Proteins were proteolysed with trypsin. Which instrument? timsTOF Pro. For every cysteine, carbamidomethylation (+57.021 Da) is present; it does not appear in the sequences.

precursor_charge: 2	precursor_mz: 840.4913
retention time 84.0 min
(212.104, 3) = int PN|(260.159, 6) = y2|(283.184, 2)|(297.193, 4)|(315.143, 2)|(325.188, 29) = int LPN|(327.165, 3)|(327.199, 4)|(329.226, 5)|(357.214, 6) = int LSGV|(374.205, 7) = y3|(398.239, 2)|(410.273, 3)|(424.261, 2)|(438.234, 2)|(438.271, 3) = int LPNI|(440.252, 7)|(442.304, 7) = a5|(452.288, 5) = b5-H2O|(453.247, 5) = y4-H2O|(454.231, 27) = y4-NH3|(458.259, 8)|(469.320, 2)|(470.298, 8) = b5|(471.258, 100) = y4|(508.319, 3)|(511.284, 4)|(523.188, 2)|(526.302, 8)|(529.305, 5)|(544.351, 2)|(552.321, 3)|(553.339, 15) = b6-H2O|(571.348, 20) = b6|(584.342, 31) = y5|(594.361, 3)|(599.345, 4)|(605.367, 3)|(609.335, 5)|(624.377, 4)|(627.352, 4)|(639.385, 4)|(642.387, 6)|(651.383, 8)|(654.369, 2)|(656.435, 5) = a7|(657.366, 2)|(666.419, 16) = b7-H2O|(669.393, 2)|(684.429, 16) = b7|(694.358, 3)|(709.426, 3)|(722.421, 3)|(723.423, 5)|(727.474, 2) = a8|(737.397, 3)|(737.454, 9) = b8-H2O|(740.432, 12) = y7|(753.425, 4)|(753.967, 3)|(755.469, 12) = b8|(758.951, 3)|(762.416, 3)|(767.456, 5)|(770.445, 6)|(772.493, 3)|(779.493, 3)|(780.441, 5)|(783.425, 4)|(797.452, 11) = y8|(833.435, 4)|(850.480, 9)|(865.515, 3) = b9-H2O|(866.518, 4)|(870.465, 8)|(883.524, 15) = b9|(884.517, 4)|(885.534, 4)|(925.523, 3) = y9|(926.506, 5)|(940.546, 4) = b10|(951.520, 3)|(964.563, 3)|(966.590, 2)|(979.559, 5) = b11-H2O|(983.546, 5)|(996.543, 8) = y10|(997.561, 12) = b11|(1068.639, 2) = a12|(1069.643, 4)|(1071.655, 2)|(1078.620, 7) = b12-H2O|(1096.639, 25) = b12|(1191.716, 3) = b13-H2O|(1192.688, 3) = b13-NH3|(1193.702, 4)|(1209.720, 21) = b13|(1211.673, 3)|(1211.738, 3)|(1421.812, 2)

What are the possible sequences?
LLSGVTIAQGGVLPNIQ (99%)

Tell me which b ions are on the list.
b5, b6, b7, b8, b9, b10, b11, b12 and b13.

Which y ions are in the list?
y2, y3, y4, y5, y7, y8, y9 and y10.

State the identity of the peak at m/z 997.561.
The ion b11 accounts for m/z 997.561: the first 11 residues (LLSGVTIAQGG), charge 1+.

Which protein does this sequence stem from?
Histone H2A (H2Abd2, B5LNG1), residues 99 to 115 (shared; other genes: 9).